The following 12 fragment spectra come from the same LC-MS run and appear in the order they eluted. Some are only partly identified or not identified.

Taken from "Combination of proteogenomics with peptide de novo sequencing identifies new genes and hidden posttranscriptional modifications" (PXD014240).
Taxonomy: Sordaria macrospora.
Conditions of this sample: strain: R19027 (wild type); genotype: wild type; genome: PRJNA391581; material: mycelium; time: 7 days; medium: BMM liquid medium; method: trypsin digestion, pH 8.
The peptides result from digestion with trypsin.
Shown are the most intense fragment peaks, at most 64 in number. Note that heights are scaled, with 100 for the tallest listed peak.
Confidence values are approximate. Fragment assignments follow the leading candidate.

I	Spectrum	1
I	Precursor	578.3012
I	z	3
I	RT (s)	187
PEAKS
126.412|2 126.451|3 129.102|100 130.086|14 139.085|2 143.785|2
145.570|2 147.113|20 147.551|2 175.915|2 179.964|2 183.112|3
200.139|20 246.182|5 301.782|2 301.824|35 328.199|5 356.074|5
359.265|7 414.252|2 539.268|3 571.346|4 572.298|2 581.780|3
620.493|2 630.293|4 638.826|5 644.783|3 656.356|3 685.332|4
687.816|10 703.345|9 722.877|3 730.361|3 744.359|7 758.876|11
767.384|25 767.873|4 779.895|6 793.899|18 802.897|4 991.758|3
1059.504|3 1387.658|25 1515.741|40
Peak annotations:
y1	147.113
y2	246.182
y3	359.265
y5	571.346
y9++	539.268
y11++	638.826
y12++	703.345
y13++	767.384
b2	200.139
b3	328.199
b10++	581.780
b12++	687.816
b13++	744.359
b14++	793.899
y1-H2O	129.102
y1-NH3	130.086
y9-H2O	1059.504
y13-H2O	1515.741
y13-NH3++	758.876
b2-NH3	183.112
parent-H2O+++	572.298
Proposed peptide: AKQEAKPNEKPDLVK and a calcium ion in place of two protons (+37.947 Da), position not fixed by the fragments 0.90
Protein match: 40S ribosomal protein S15 (SMACR_00248, A0A8S9A7A4)
Organism: Sordaria macrospora
Precursor neutral mass: 1731.882 Da

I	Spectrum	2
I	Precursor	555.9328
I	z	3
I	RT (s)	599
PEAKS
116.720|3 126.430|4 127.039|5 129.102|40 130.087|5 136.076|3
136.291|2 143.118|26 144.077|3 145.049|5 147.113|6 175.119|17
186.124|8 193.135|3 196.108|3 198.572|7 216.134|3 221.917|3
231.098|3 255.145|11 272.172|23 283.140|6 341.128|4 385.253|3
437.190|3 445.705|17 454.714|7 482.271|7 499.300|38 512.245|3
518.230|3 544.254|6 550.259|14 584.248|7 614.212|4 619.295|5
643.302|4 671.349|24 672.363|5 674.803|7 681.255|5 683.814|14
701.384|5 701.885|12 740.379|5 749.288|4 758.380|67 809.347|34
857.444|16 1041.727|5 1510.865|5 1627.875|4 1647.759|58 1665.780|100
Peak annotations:
y1	175.119
y2	272.172
y3	385.253
y3++	193.135
y4	499.300
y6	671.349
y7	758.380
y8	857.444
y11++	619.295
y12++	683.814
b6	681.255
b6++	341.128
b7	809.347
b8++	454.714
b11++	584.248
y2-NH3	255.145
y4-NH3	482.271
y7-H2O	740.379
y12-H2O++	674.803
b3-NH3	283.140
b8-H2O++	445.705
b10-NH3++	518.230
a2	144.077
parent-NH3+++	550.259
parent	1665.780
int(GK)	186.124
Proposed peptide: NGKEVDKVSGDNIPR + a calcium ion in place of two protons (+37.947 Da) (site open) 0.90
Protein match: PITH domain-containing protein (SMACR_05952, A0A8S8ZSY9)
Organism: Sordaria macrospora
Precursor neutral mass: 1664.777 Da

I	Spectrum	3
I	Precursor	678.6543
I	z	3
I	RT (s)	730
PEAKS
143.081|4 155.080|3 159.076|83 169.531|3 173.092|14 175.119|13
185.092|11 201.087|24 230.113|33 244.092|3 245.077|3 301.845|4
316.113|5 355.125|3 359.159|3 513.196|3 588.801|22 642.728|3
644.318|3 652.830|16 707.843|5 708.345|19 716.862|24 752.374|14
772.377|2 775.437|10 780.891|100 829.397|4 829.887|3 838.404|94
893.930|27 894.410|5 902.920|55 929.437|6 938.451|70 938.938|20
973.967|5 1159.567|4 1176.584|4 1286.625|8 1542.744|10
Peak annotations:
y1	175.119
y6	775.437
y10	1176.584
y10++	588.801
y11++	652.830
y12++	716.862
y13++	752.374
y14++	780.891
y15++	838.404
y16++	902.920
y17++	938.451
y18++	973.967
b2	159.076
b3	230.113
b4	359.159
y10-NH3	1159.567
y11-H2O	1286.625
y11-NH3++	644.318
y12-H2O++	707.843
y12-NH3++	708.345
y14-H2O	1542.744
y14-NH3++	772.377
y15-H2O++	829.397
y15-NH3++	829.887
y16-H2O++	893.930
y16-NH3++	894.410
y17-H2O++	929.437
b6-H2O	513.196
int(AA)	143.081
int(AE-CO)	173.092
int(AE)	201.087
int(QN(deam))	244.092
int(ED)	245.077
int(AED)	316.113
Proposed peptide: SAAEDGAQQGTQN(deam)ETLTRR 0.85; else SAAEDGAQQGTQ(deam)NETLTRR 0.15
The fragments leave the site open.
PTMs: deamidation on N13
Chemical formula: C79H132N28O35
Monoisotopic mass: 2032.9410 Da
Precursor error: +0.0 ppm
Protein match: Tropomyosin (SMACR_07536, A0A8S9A0W7)
Organism: Sordaria macrospora
Precursor neutral mass: 2032.941 Da
Order taken from the database: G10-N13, E14-R18

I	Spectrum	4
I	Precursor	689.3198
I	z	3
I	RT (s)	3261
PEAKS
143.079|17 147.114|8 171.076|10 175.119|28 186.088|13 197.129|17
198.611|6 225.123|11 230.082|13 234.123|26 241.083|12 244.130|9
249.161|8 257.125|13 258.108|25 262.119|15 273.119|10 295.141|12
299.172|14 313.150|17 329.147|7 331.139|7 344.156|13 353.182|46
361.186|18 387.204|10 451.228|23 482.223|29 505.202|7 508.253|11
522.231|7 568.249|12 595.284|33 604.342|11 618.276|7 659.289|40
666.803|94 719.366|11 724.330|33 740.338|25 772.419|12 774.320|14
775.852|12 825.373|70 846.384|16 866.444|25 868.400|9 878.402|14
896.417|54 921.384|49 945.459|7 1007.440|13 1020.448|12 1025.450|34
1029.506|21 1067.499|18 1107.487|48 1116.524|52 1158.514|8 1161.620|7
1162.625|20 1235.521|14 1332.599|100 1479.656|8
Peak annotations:
y1	175.119
y3	522.231
y4	659.289
y5	774.320
y6	921.384
y7	1020.448
y8	1107.487
y9++	618.276
y10	1332.599
y10++	666.803
y11	1479.656
y11++	740.338
y12++	775.852
y14++	868.400
b2	143.079
b3	244.130
y3-NH3	505.202
b4-H2O	313.150
int(GQA)	257.125
int(SGQ)	273.119
int(SGQA)	344.156
Proposed peptide: AATSGQAFPQSVFDHW(diox)ER 0.90
PTMs: dioxidation on W16
Chemical formula: C91H128N26O30
Monoisotopic mass: 2064.9290 Da
Precursor error: +4.2 ppm
Protein match: Elongation factor 2 (SMACR_00852, A0A8S9A7J5)
Organism: Sordaria macrospora
Precursor neutral mass: 2064.938 Da
Order taken from the database: G5-Q6, W16-E17

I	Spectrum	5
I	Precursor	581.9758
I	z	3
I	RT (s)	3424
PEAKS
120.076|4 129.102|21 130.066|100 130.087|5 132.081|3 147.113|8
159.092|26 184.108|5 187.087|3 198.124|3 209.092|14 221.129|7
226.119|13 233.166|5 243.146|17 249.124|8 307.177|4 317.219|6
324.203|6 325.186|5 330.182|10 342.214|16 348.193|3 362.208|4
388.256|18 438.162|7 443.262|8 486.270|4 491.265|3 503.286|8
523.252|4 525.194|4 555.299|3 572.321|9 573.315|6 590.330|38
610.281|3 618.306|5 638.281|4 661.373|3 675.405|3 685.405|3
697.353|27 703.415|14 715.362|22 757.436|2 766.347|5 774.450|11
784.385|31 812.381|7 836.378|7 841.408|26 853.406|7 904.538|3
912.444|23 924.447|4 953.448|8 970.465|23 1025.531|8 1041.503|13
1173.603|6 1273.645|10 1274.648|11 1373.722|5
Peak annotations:
y1	147.113
y3	317.219
y4	388.256
y5	503.286
y6	618.306
y7	715.362
y8	784.385
y9	970.465
y10	1041.503
b2	243.146
b3	342.214
b4	443.262
b5	590.330
b6	703.415
b7	774.450
y1-H2O	129.102
y1-NH3	130.087
y7-H2O	697.353
b2-NH3	226.119
b3-H2O	324.203
b3-NH3	325.186
b5-H2O	572.321
b6-H2O	685.405
b10-NH3++	555.299
int(TF-CO)	221.129
int(TF)	249.124
int(VTF-H2O)	330.182
int(VTF)	348.193
int(TFI)	362.208
imm(W)	159.092
Proposed peptide: NKVTFIAWS(-h2o)PDDAGIK 0.80; else NKVTFIAWSPD(-h2o)DAGIK 0.05
The fragments leave the site open.
Protein match: Cofilin (SMACR_12757, A0A8S9A0L3)
Organism: Sordaria macrospora
Precursor neutral mass: 1742.906 Da

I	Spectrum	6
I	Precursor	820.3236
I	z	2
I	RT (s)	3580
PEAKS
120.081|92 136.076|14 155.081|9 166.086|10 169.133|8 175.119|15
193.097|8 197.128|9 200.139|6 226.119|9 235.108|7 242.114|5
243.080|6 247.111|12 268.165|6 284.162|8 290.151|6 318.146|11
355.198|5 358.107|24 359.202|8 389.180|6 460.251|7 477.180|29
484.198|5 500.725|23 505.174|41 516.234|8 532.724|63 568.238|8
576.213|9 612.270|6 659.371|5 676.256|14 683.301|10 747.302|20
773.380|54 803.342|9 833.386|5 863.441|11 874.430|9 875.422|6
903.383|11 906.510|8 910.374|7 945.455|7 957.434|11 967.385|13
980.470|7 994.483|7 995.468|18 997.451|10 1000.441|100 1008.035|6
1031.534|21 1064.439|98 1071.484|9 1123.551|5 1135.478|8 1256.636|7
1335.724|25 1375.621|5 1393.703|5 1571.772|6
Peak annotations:
y1	175.119
y4	516.234
y6	747.302
y7	910.374
y8	967.385
y8++	484.198
y9	1064.439
y9++	532.724
y10	1135.478
y10++	568.238
b2	243.080
b3	358.107
b4	505.174
b5	576.213
y5-CH4SO	612.270
y6-CH4SO	683.301
y8-CH4SO	903.383
y9-CH4SO	1000.441
y9-CH4SO++	500.725
y10-CH4SO	1071.484
a4	477.180
int(PG)	155.081
int(APG)	226.119
int(YA)	235.108
int(PGY)	318.146
int(APGY)	389.180
imm(F)	120.081
imm(Y)	136.076
Proposed peptide: C(pyrocam)VDFAPGYAC(cam)GM(ox)HR 0.70
Precursor neutral mass: 1638.633 Da

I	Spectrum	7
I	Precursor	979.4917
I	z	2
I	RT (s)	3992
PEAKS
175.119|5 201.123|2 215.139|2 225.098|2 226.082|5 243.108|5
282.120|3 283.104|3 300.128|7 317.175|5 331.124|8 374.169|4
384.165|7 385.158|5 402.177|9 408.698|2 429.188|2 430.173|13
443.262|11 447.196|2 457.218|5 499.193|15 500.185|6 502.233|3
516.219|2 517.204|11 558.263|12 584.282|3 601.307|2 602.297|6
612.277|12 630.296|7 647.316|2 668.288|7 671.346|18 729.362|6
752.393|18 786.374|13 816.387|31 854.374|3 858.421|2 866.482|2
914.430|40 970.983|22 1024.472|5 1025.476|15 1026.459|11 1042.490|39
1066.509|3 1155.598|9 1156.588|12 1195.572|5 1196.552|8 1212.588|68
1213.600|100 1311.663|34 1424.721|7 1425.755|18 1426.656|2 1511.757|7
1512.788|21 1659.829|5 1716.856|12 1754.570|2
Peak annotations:
y1	175.119
y4	457.218
y5	558.263
y6	671.346
y7	786.374
y9	914.430
y10	1042.490
y12	1212.588
y13	1311.663
b2	243.108
b3	300.128
b4	447.196
b6	647.316
y10-H2O	1024.472
y12-NH3	1195.572
b2-H2O	225.098
b2-NH3	226.082
b3-H2O	282.120
b3-NH3	283.104
b4-H2O	429.188
b4-NH3	430.173
b5-H2O	516.219
b5-NH3	517.204
b7-NH3	729.362
parent-NH3++	970.983
int(SL)	201.123
int(IT)	215.139
y12 iso1	1213.600
Proposed peptide: QNGFSLVGIQGADITD(-h2o)GQR 0.85
PTMs: dehydration on D16
Chemical formula: C83H132N26O29
Monoisotopic mass: 1956.9654 Da
Precursor error: +1.8 ppm
Protein match: Fimbrin (SMACR_06170, A0A8S8ZRL9)
Organism: Sordaria macrospora
Precursor neutral mass: 1956.969 Da
Order taken from the database: Q1-N2, S5-L6, G8-I9, G11-A12, D16-Q18

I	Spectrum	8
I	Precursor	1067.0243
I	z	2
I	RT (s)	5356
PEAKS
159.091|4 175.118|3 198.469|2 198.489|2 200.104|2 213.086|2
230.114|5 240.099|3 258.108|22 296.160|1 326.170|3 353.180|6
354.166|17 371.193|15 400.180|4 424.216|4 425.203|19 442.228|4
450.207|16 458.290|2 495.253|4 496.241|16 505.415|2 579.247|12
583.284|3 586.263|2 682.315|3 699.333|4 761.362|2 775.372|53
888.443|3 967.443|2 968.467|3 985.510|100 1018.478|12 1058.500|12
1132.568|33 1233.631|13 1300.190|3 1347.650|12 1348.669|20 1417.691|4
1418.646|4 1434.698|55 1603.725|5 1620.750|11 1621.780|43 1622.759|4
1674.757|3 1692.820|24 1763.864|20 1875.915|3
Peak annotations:
y1	175.118
y3	450.207
y4	579.247
y6	775.372
y7	888.443
y8	985.510
y9	1132.568
y10	1233.631
y11	1347.650
y12	1434.698
y13	1620.750
y16	1875.915
b2	258.108
b3	371.193
b4	442.228
b6	699.333
y8-NH3	968.467
y12-NH3	1417.691
y13-NH3	1603.725
y14-NH3	1674.757
b2-H2O	240.099
b3-H2O	353.180
b3-NH3	354.166
b4-H2O	424.216
b4-NH3	425.203
b5-H2O	495.253
b5-NH3	496.241
b6-NH3	682.315
a2	230.114
parent-NH3++	1058.500
int(PVE)	326.170
imm(W)	159.091
Proposed peptide: QEIAAWSNTFPLPVEGW(diox)R 0.90
PTMs: dioxidation on W17
Chemical formula: C98H141N25O29
Monoisotopic mass: 2132.0327 Da
Precursor error: +0.6 ppm
Protein match: Serine hydroxymethyltransferase (SMACR_03713, A0A8S9A4H1)
Organism: Sordaria macrospora
Precursor neutral mass: 2132.034 Da
Order taken from the database: Q1-E2, P13-V14, G16-W17

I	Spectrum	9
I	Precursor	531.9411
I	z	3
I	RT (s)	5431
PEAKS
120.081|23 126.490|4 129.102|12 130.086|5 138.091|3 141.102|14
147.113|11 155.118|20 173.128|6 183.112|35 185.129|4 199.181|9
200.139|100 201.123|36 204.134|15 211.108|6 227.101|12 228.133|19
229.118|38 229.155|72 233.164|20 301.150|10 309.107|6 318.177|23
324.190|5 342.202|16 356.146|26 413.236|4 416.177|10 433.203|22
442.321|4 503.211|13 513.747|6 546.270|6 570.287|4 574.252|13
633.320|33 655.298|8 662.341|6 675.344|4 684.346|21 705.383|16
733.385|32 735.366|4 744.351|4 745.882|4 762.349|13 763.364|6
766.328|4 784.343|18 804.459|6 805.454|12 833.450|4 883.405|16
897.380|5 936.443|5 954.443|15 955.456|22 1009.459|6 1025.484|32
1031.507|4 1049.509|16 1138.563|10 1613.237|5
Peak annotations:
y1	147.113
y2	204.134
y3	318.177
y4	433.203
y6	633.320
y7	784.343
y8	883.405
y9	954.443
y10	1025.484
y11	1138.563
b2	228.133
y1-H2O	129.102
y1-NH3	130.086
y3-NH3	301.150
y4-NH3	416.177
y7-H2O	766.328
y9-H2O	936.443
b2-NH3	211.108
b10-NH3	1031.507
a2	200.139
int(LDL)	342.202
int(DLLA)	413.236
Proposed peptide: NLDLLAAVESLDNGK and a sodium ion in place of a proton (+21.982 Da), position not fixed by the fragments 0.90
Protein match: Aldehyde dehydrogenase (SMACR_08869, A0A8S8ZEQ2)
Organism: Sordaria macrospora
Precursor neutral mass: 1592.801 Da

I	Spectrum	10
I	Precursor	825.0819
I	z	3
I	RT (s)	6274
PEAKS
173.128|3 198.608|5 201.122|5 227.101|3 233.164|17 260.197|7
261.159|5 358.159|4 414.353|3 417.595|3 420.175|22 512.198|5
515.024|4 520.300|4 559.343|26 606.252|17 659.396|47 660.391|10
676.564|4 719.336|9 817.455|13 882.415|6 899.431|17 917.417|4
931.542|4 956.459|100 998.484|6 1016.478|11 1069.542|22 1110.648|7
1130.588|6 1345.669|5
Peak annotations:
y2	260.197
y5	559.343
y8	899.431
y9	956.459
y10	1069.542
b2	261.159
b8	917.417
b9	1016.478
y8-NH3	882.415
b9-H2O	998.484
a2	233.164
int(LS-CO)	173.128
int(LS)	201.122
int(EP)	227.101
Proposed peptide: IFDDEPLSVLSSTIGQDN(-nh3)GEILK 0.35; else IFDDEPLSVLSSTIGQ(-nh3)DNGEILK 0.05
The fragments leave the site open.
Precursor neutral mass: 2472.224 Da

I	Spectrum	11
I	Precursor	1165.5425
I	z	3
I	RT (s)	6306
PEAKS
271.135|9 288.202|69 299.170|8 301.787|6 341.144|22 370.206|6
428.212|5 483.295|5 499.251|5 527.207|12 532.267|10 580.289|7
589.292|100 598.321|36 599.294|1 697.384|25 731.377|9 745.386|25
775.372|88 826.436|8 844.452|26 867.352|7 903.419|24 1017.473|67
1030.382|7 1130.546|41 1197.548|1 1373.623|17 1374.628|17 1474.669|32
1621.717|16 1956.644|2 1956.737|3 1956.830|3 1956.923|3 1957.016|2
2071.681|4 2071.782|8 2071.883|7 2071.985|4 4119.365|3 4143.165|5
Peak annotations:
y2	288.202
y4	532.267
y5	589.292
y6	775.372
y7	903.419
y8	1017.473
y9	1130.546
y11	1373.623
y12	1474.669
y16	1956.830
y17	2071.883
b4	299.170
b5	370.206
b6	483.295
b7	598.321
b8	697.384
b9	844.452
b9-H2O	826.436
int(PNE)	341.144
int(DYFT)	527.207
y11 iso1	1374.628
Proposed peptide: VAGAALDVFPNEPAAN(deam)GDYFTNELNQWGEDLR 0.40
Precursor neutral mass: 3493.606 Da

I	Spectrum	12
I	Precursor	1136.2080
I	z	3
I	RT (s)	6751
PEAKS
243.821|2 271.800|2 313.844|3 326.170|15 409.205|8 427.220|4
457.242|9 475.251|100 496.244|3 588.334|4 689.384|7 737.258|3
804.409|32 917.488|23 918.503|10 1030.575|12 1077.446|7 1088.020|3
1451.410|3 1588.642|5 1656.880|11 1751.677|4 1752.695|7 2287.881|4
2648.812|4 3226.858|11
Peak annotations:
y5	475.251
y6	588.334
y7	689.384
y8	804.409
y9	917.488
y10	1030.575
y5-H2O	457.242
b11-NH3	1077.446
int(PEV)	326.170
int(PEVT)	427.220
Proposed peptide: NGSNFTSDASISENYYPEVTSLLLN(deam)TIPGSSK 0.60
Precursor neutral mass: 3405.602 Da